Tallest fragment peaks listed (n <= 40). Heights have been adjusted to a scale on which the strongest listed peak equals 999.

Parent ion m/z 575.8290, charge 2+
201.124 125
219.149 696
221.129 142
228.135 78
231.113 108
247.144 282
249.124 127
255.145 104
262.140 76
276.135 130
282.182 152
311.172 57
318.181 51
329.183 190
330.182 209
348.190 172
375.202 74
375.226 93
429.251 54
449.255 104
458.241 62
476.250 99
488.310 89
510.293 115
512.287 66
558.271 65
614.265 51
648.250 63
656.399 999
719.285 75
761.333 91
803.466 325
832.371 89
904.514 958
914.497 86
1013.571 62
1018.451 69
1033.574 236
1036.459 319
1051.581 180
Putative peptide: VFTFPALLDK, probability 99%
Modifications: none | Monoisotopic mass: 1149.6434 Da | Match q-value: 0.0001 | Source protein: Sterol uptake control protein 2 (UPC2, Q12151) | Precursor neutral mass: 1149.643 Da | Residues whose order the peaks leave open: P5-A6, D9-K10
Annotation:
* 656.40 = y6+
* 904.51 = y8+
* 219.15 = a2+
* 803.47 = y7+
* 247.14 = b2+
* 1033.57 = y9-H2O+
* 330.18 = b3-H2O+
* 1051.58 = y9+
* 348.19 = b3+
* 282.18 = internal PAL
* 221.13 = internal FT-CO
* 249.12 = internal FT
* 510.29 = internal PALLD
* 231.11 = internal FT-H2O
* 375.23 = y3+
* 488.31 = y4+
* 262.14 = y2+
* 429.25 = internal FPAL

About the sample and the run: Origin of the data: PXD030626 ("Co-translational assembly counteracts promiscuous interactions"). organism=Saccharomyces cerevisiae. Conditions of this sample: material: affinity pull-down eluate. The protease here was trypsin. What were the spectra measured on? Orbitrap Fusion Lumos. Processing: isotope clusters collapsed and converted to charge 1; other peaks left as measured.